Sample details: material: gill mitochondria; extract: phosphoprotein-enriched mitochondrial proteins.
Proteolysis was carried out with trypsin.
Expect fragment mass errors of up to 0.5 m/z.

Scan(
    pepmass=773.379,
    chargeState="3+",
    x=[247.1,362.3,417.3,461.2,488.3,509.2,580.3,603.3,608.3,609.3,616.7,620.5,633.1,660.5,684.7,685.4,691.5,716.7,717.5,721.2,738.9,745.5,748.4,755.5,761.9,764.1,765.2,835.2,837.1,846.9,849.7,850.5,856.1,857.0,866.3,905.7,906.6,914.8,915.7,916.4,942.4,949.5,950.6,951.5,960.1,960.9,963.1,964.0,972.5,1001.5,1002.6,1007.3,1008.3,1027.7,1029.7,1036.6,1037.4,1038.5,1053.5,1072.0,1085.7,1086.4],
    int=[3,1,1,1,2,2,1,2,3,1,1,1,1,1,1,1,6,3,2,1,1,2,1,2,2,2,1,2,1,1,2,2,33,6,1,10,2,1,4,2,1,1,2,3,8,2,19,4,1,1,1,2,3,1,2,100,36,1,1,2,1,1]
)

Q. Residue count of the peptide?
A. 20 residues.

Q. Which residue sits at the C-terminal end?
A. K = lysine.

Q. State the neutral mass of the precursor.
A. Applying (m/z − 1.00728) × 3 yields 2317.115 Da.

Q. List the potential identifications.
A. FVFDVYDIDGSGSIEREELK, probability 99%

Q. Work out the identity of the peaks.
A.
y11^2: 603.3
y13^2 +ID: 716.7
y15^2 +YD: 856.1
y16^2 +V: 905.7
y17^2 +D: 963.1
y18^2 +F: 1036.6
y18^3: 691.5
b2 +FV: 247.1
b5 +FDV: 608.3
b5 13C: 609.3

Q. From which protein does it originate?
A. NADPH oxidase 5 (A0A8W8NU14), residues 130 to 149 (shared; other genes: 3).

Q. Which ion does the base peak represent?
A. m/z 1036.6 = y18^2; the last 18 residues (FDVYDIDGSGSIEREELK), charge 2+.